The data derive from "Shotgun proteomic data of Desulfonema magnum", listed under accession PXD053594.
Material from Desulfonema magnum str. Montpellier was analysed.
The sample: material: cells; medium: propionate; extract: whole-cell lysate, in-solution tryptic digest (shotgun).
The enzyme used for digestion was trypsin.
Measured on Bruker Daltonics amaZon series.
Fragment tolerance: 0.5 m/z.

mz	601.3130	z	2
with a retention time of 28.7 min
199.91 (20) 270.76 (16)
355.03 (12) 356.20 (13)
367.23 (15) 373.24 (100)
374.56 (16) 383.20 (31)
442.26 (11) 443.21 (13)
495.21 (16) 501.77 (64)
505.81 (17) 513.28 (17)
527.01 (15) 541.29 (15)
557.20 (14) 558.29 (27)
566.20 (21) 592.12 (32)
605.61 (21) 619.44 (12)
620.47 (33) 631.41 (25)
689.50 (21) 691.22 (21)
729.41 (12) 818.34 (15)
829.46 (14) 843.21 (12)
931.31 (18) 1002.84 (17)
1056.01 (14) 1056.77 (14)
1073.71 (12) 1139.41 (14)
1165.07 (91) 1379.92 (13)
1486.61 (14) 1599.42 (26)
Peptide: AQALEMGKPEK (0.99)
PTMs: none | Elemental formula: C51H88N14O17S | Error: -4.8 ppm | Matched intensity: 45% | Bond coverage: 7 of 10 | Protein match: Elongation factor Ts (tsf, A0A975GPF6) | Position in protein: 129-139 | Precursor neutral mass: 1200.611 Da
Marked peaks: {"b2": 199.91, "a4 or y3-NH3": 356.20, "b4-NH3": 367.23, "y3": 373.24, "b5-H2O": 495.21, "y9++": 501.77, "b5": 513.28, "y5-NH3": 541.29, "y5": 558.29, "y10++": 566.20, "p-H2O++": 592.12, "y6": 689.50, "y7": 818.34, "b8": 829.46, "y8": 931.31}